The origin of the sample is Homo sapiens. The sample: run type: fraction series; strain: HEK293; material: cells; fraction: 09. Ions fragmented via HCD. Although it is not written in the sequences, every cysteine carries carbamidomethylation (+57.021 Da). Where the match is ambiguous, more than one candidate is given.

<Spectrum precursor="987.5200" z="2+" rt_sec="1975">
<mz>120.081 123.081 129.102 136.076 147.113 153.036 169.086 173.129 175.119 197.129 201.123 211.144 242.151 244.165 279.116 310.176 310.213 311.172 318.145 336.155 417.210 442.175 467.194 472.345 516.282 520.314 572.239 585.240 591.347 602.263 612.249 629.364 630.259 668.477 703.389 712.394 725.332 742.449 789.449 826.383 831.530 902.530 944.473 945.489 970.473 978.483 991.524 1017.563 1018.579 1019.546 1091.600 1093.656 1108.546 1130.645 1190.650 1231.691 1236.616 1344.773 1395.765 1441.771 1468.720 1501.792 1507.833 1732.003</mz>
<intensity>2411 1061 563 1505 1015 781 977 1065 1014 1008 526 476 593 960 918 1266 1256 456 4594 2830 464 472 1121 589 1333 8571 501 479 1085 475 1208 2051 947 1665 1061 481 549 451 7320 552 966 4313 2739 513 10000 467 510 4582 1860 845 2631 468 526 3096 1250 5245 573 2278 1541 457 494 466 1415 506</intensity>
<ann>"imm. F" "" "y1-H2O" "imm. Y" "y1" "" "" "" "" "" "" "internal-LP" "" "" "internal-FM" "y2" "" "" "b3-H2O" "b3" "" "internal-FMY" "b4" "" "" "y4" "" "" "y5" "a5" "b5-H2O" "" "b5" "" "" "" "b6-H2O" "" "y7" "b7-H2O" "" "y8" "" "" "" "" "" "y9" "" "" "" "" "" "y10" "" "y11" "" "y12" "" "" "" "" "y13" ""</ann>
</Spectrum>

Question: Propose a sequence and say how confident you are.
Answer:
- STFMYLTLDLPTAPLYK (0.99)

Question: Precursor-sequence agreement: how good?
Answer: Calculation gives m/z 987.5183, hence an error of +1.8 ppm.

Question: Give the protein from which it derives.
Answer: Ubiquitin carboxyl-terminal hydrolase 39 (USP39, Q53GS9), residues 386 to 402.